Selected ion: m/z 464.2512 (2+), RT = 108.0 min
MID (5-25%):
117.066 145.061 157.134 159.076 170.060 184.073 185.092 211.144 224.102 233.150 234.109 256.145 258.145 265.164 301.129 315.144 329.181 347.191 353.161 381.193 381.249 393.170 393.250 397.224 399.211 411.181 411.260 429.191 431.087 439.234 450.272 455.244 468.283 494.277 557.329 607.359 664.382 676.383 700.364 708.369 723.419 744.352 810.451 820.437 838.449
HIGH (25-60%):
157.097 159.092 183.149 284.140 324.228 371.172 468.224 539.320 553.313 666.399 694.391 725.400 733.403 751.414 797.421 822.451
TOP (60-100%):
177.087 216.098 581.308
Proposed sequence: SPWPLLGSA
Match confidence: 99%
Competing matches: -
Formula: C44H66N10O12; Calculated mass: 926.4862 Da; Precursor error: +1.8 ppm; Cleavages seen: 7 of 8; Protein: Receptor-type tyrosine-protein phosphatase kappa (PTPRK, Q15262)
Annotation:
  581.308 b(5)
  177.087 y(2)
  216.098 y(3)-H2O
  159.092 Imm-W
  371.172 b(3)
  751.414 b(7)
  694.391 b(6)
  284.140 internal-PW
  539.320 y(6)-H2O
  183.149 internal-PL-CO
  553.313 a(5)
  733.403 b(7)-H2O
  822.451 y(8)-H2O
  666.399 a(6)
  157.097 a(2)
  324.228 internal-PLL
  725.400 y(7)-H2O
  468.224 b(4)
  397.224 internal-WPL
  256.145 internal-PW-CO
  211.144 internal-PL
  676.383 b(6)-H2O
  145.061 internal-GS
  159.076 y(2)-H2O
  329.181 y(4)-H2O
  820.437 b(8)-H2O
  723.419 a(7)
  234.109 y(3)
  468.283 internal-PLLGS
  117.066 internal-GS-CO
  838.449 b(8)
  185.092 b(2)
  607.359 internal-PWPLL
  494.277 internal-PWPL
  353.161 b(3)-H2O
  381.249 internal-PLLG
  381.193 internal-PWP
  557.329 y(6)
  347.191 y(4)
  258.145 internal-LGS
  664.382 internal-PWPLLG
  810.451 a(8)
  455.244 precursor-H2O^2

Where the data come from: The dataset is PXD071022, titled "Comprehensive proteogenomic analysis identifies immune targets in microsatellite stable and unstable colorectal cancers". Sampled organism(s): Homo sapiens. Conditions of this sample: material: primary tumor tissue (large intestine); clinical group: mucinous adenocarcinoma; extract: HLA class I peptides (W6/32 immunoprecipitation). A protease was not used on the sample before the peptides were measured. Instrument | Orbitrap Ascend.